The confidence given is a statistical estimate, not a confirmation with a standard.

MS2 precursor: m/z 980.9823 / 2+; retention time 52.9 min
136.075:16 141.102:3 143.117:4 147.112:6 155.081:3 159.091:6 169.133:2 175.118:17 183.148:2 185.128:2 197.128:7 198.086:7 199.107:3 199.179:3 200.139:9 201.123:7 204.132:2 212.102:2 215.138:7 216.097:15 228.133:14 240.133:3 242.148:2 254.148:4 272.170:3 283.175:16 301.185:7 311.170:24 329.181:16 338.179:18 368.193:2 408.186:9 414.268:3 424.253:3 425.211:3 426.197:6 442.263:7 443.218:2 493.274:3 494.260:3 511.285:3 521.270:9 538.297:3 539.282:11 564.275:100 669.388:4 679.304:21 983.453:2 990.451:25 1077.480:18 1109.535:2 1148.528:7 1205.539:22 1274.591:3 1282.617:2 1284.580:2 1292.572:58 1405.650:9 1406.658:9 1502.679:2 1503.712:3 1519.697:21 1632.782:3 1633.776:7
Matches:
- GGTIINISGASPVDDPEYR	high, 99%
Mods: none
Matched intensity: 80%
Cleavages seen: 13 of 18
Protein match: Translation initiation factor IF2/IF5 domain-containing protein (PTTT1_LOCUS25227, A0A8J9S619)
Residues: 5-23
Residues whose order the peaks leave open: G1-T3, P12-D14, P16-E17
Assigned peaks:
y4	564.275
y12	1292.572
y8	990.451
b4-H2O	311.170
y11	1205.539
y14	1519.697
y5	679.304
y9	1077.480
y2	338.179
y1	175.118
b4	329.181
immonium Y	136.075
b3	216.097
internal IN	228.133
b6-NH3	539.282
y13 13C	1406.658
internal IN-CO	200.139
y13	1405.650
y10	1148.528
b5	442.263
a4	301.185
internal IS	201.123
b3-H2O	198.086
internal PV	197.128
internal TI	215.138
b7	669.388
b6-H2O	538.297
y15	1632.782
b5-H2O	424.253
a5	414.268
y14-NH3	1502.679
internal PV-CO	169.133

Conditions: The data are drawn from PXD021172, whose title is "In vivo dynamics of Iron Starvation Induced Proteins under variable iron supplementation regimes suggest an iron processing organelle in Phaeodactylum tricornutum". Source species: Phaeodactylum tricornutum. The sample: material: cells. Proteolytic enzyme: trypsin. The mass spectrometer was Q Exactive Plus.